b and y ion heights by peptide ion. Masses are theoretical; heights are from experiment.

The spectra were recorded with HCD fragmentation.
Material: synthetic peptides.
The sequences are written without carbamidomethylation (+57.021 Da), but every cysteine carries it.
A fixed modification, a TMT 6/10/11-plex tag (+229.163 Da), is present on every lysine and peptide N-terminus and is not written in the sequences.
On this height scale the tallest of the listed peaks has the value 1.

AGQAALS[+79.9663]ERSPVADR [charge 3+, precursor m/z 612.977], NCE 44
800.437 0.03 <y7>
741.446 0.05 <b6>
644.336 0.15 <y6>
628.362 0.21 <b5>
557.324 0.47 <b4>
486.287 0.34 <b3>
465.244 0.06 <y8++>
460.251 0.04 <y4>
400.722 0.06 <y7++>
361.183 0.07 <y3>
358.229 0.09 <b2>
301.207 0.12 <b1>
290.146 0.03 <y2>
181.095 0.02 <y3++>
175.119 1.00 <y1>

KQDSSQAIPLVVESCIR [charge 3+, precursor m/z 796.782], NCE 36
1558.826 0.02 <y14>
1316.757 0.08 <b8>
1256.703 0.03 <y11>
1203.673 0.11 <b7>
1185.666 0.04 <y10>
1132.636 0.05 <b6>
1072.582 0.74 <y9>
1004.578 0.02 <b5>
975.529 0.08 <y8>
862.445 0.12 <y7>
830.514 0.01 <b3>
813.485 0.03 <b11++>
763.951 0.05 <b10++>
763.377 0.11 <y6>
707.409 0.02 <b9++>
664.308 0.05 <y5>
658.882 0.42 <b8++>
602.340 1.00 <b7++>
593.337 0.03 <y10++>
566.822 0.55 <b6++>
536.795 0.05 <y9++>
535.266 0.07 <y4>
502.792 0.06 <b5++>
459.276 0.03 <b4++>
415.760 0.21 <b3++>
358.247 0.02 <b2++>
175.119 0.04 <y1>

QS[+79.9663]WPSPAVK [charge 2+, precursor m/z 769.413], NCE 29
1180.596 0.03 <y8>
1162.550 0.06 <b8>
1013.598 0.36 <y7>
895.391 0.02 <b5>
827.519 1.00 <y6>
730.466 0.14 <y5>
643.434 0.44 <y4>
546.381 0.03 <y3>
525.227 0.16 <b2>
507.303 0.01 <y7++>
475.344 0.14 <y2>
414.263 0.01 <y6++>
376.276 0.54 <y1>
358.229 0.50 <b1>
322.221 0.02 <y4++>

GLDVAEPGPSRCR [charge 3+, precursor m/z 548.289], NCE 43
829.410 0.07 <y7>
814.451 0.13 <b6>
732.357 0.03 <y6>
685.408 0.32 <b5>
675.336 0.02 <y5>
654.859 0.01 <b11++>
622.296 0.02 <y11++>
614.371 0.48 <b4>
564.783 0.12 <y10++>
515.303 1.00 <b3>
479.730 0.01 <y8++>
415.208 0.81 <y7++>
400.276 0.09 <b2>
366.682 0.07 <y6++>
338.171 0.07 <y5++>
335.150 0.06 <y2>
287.192 0.08 <b1>
175.119 0.13 <y1>

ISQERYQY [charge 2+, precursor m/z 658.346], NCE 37
1006.552 0.04 <b6>
973.437 1.00 <y7>
886.405 0.16 <y6>
758.347 0.11 <y5>
687.387 0.65 <b4>
629.304 0.39 <y4>
567.809 0.19 <b7++>
558.345 0.57 <b3>
503.780 0.10 <b6++>
430.286 0.34 <b2>
422.248 0.60 <b5++>
343.254 0.55 <b1>
310.140 0.10 <y2>
182.081 0.12 <y1>

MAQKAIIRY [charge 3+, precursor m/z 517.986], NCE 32
635.388 0.06 <y5>
607.888 0.64 <b7++>
596.374 0.31 <y8++>
564.350 0.06 <y4>
560.856 0.10 <y7++>
551.346 1.00 <b6++>
496.826 0.04 <y6++>
494.804 0.76 <b5++>
459.286 0.35 <b4++>
451.266 0.04 <y3>
432.248 0.07 <b2>
361.211 0.11 <b1>
338.182 0.04 <y2>
182.081 0.18 <y1>

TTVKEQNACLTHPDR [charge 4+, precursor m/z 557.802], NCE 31
969.457 0.10 <y8>
898.420 0.36 <y7>
852.971 0.38 <b11++>
802.448 0.33 <b10++>
745.906 0.86 <b9++>
738.389 0.41 <y6>
685.363 0.30 <b14+++>
665.890 0.75 <b8++>
630.372 0.79 <b7++>
625.305 0.70 <y5>
614.670 0.14 <b12+++>
573.350 0.59 <b6++>
524.258 0.59 <y4>
509.321 0.35 <b5++>
449.714 0.10 <y7++>
444.800 0.46 <b4++>
432.266 0.06 <b2>
387.199 1.00 <y3>
369.698 0.10 <y6++>
331.218 0.03 <b1>
313.156 0.17 <y5++>
290.146 0.03 <y2>
262.632 0.32 <y4++>
175.119 0.48 <y1>

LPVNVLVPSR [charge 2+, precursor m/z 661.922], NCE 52
980.589 0.10 <y9>
883.536 0.02 <y8>
865.571 0.02 <b6>
784.468 0.05 <y7>
752.487 0.12 <b5>
670.425 0.05 <y6>
571.356 0.10 <y5>
539.375 0.24 <b3>
458.272 0.16 <y4>
440.307 0.08 <b2>
359.204 0.58 <y3>
343.254 1.00 <b1>
262.151 0.07 <y2>
175.119 0.68 <y1>

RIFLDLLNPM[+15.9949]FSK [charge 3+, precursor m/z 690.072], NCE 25
1214.746 0.46 <b8>
1194.675 0.06 <y8>
1100.703 0.13 <b7>
987.619 0.04 <b6>
968.507 0.05 <y6>
874.535 0.05 <b5>
854.464 0.30 <y5>
846.971 0.02 <b12++>
803.455 0.05 <b11++>
757.412 0.04 <y4>
729.921 0.14 <b10++>
656.403 0.04 <b9++>
610.376 0.21 <y3>
607.877 0.62 <b8++>
550.855 0.15 <b7++>
494.313 0.06 <b6++>
484.757 0.12 <y6++>
463.308 0.13 <y2>
437.771 0.25 <b5++>
427.736 1.00 <y5++>
379.209 0.03 <y4++>
376.276 0.04 <y1>

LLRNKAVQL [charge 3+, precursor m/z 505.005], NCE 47
901.567 0.03 <y6>
787.524 0.02 <y5>
726.482 0.32 <b4>
627.427 0.02 <b7++>
612.439 0.04 <b3>
585.880 0.06 <y8++>
577.892 0.07 <b6++>
542.374 0.09 <b5++>
529.338 0.07 <y7++>
456.338 0.52 <b2>
363.745 0.12 <b4++>
343.254 1.00 <b1>
306.723 0.29 <b3++>
260.160 0.08 <y2>
132.102 0.29 <y1>

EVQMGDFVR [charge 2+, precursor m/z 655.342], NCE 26
1135.566 0.22 <b8>
1036.497 0.24 <b7>
951.472 0.19 <y8>
889.429 1.00 <b6>
852.403 0.14 <y7>
774.402 0.04 <b5>
724.345 0.05 <y6>
717.380 0.08 <b4>
593.304 0.04 <y5>
586.340 0.12 <b3>
458.281 0.11 <b2>
421.256 0.80 <y3>
359.213 0.18 <b1>
274.187 0.04 <y2>
175.119 0.33 <y1>

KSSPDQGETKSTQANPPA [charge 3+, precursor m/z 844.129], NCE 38
1388.742 0.02 <b9>
1287.694 0.03 <b8>
1124.113 0.40 <b15++>
1101.630 0.09 <b6>
1067.091 0.08 <b14++>
1031.573 0.12 <b13++>
973.572 0.14 <b5>
967.544 0.05 <b12++>
917.020 0.03 <b11++>
873.504 0.05 <b10++>
761.492 0.05 <b3>
674.460 0.02 <b2>
644.351 0.05 <b8++>
587.428 0.09 <b1>
579.830 0.03 <b7++>
551.319 0.04 <b6++>
487.290 0.29 <b5++>
398.203 0.01 <y4>
381.250 0.04 <b3++>
294.218 0.01 <b1++>
284.160 1.00 <y3>
187.108 0.61 <y2>

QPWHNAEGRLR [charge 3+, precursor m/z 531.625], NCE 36
1235.639 0.06 <y10>
1092.542 0.06 <b7>
952.507 0.12 <y8>
815.448 0.38 <y7>
778.420 0.12 <b4>
701.405 0.41 <y6>
653.336 0.25 <b9++>
641.361 0.91 <b3>
630.368 0.16 <y5>
618.323 1.00 <y10++>
569.797 0.06 <y9++>
546.775 0.03 <b7++>
501.326 0.16 <y4>
482.254 0.19 <b6++>
476.757 0.22 <y8++>
455.282 0.16 <b2>
446.735 0.47 <b5++>
408.228 0.16 <y7++>
389.714 0.34 <b4++>
358.229 1.00 <b1>
351.206 0.09 <y6++>
288.203 0.09 <y2>
251.166 0.38 <y4++>
175.119 0.91 <y1>

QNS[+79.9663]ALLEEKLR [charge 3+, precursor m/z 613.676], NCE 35
1129.714 0.04 <y7>
1016.630 0.12 <y6>
903.546 0.15 <y5>
832.955 0.12 <b10++>
823.391 0.20 <b5>
774.503 0.10 <y4>
710.307 0.06 <b4>
645.461 0.08 <y3>
600.879 1.00 <y8++>
508.819 0.51 <y6++>
472.272 0.19 <b2>
452.277 0.27 <y5++>
387.755 0.75 <y4++>
358.229 0.42 <b1>
323.234 0.47 <y3++>
288.203 0.12 <y2>
175.119 0.94 <y1>